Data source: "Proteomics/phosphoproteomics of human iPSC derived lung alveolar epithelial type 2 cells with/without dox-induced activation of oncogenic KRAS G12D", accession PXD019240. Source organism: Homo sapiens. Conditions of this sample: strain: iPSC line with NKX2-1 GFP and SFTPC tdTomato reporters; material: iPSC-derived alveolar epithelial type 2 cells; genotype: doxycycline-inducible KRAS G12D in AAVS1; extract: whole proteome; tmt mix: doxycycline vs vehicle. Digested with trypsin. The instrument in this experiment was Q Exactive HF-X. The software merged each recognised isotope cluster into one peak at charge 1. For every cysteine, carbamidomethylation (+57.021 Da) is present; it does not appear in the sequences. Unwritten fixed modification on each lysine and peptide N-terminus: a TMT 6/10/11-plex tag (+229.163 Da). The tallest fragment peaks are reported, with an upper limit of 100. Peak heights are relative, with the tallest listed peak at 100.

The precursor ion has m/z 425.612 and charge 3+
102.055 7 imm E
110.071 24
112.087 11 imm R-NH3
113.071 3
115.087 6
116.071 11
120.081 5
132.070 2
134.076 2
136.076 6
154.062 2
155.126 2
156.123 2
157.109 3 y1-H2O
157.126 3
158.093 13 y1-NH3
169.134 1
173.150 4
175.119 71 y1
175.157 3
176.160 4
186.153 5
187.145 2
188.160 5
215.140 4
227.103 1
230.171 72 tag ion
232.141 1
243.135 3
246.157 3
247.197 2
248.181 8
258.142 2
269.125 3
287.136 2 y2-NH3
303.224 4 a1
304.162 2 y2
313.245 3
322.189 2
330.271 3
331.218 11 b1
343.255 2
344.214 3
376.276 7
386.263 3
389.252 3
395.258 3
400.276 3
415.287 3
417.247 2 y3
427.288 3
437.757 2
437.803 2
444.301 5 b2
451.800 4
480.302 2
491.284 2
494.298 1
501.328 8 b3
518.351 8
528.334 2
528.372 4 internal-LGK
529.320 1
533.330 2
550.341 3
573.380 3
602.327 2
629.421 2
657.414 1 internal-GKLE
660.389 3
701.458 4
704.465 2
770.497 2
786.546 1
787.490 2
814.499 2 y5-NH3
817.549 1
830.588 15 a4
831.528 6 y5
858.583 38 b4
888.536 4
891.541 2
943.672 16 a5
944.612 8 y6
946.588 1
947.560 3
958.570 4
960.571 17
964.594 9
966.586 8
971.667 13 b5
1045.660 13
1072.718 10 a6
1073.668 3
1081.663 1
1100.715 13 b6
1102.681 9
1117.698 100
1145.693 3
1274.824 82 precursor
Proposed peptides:
- TLGKLER - firm
PTMs: only the fixed ones
Chemical formula: C51[13C]8H105N13[15N]2O15
Monoisotopic mass: 1273.8124 Da
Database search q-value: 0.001
Source protein: Phospholipid-transporting ATPase IF (ATP11B, Q9Y2G3)
Position in protein: 557-563
Organism: Homo sapiens
Order not fixed by the main ion series: none